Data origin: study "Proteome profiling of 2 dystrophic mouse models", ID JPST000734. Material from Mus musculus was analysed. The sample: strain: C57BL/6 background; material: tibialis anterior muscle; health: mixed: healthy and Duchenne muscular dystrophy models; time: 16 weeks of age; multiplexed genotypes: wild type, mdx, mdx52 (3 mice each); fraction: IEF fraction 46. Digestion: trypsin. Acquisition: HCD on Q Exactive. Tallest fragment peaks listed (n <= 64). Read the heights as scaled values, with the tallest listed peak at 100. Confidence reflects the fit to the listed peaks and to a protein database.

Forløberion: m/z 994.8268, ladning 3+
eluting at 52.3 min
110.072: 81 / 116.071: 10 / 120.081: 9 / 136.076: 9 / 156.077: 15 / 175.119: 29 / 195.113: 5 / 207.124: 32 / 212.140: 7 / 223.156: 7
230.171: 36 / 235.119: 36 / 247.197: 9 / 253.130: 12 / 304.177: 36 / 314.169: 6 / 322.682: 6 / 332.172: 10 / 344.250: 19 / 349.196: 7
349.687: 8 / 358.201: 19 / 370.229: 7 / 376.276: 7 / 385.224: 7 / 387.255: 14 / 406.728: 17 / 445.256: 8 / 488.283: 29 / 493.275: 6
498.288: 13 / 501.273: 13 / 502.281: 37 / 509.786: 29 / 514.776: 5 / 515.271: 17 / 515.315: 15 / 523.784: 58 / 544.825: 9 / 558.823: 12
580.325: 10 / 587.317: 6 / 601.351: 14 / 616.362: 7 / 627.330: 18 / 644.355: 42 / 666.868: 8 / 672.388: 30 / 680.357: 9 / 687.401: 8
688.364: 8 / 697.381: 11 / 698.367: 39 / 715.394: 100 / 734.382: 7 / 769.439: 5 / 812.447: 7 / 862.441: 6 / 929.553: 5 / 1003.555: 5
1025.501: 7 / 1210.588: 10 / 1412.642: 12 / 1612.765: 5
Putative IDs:
  (tmt)-R(cit)QEAPPHIFSISDNAYQFM(ox)LTDR | less likely, 30%
  (tmt)-RQ(deam)EAPPHIFSISDNAYQFM(ox)LTDR | less likely, 10%
  none of these | about even, 60%
Observed mass: 2981.459 Da
Fragment matches for the leading candidate: 110.07 H immonium, 120.08 F immonium, 136.08 Y immonium, 175.12 y1, 195.11 int PP, 207.12 int PH-CO, 230.17 cleaved tag, 235.12 int PH, 314.17 b3-NH3++, 322.68 b3++, 332.17 int PPH, 349.20 b4-H2O++, 349.69 b4-NH3++, 358.20 b4++, 387.26 b1, 406.73 b5++, 445.26 int PPHI, 498.29 b2-NH3, 514.78 b7-H2O++, 515.27 b7-NH3++, 515.32 b2, 523.78 b7++, 580.33 b8++, 587.32 y5-CH4SO, 616.36 a3, 627.33 b3-NH3, 644.36 b3, 687.40 a4, 688.36 b10-H2O++, 697.38 b10++, 698.37 b4-NH3, 715.39 b4, 734.38 y6-CH4SO, 812.45 b5, 862.44 y7-CH4SO, 1025.50 y8-CH4SO, 1210.59 y10-CH4SO, 1412.64 y12-CH4SO, 1612.77 y14-CH4SO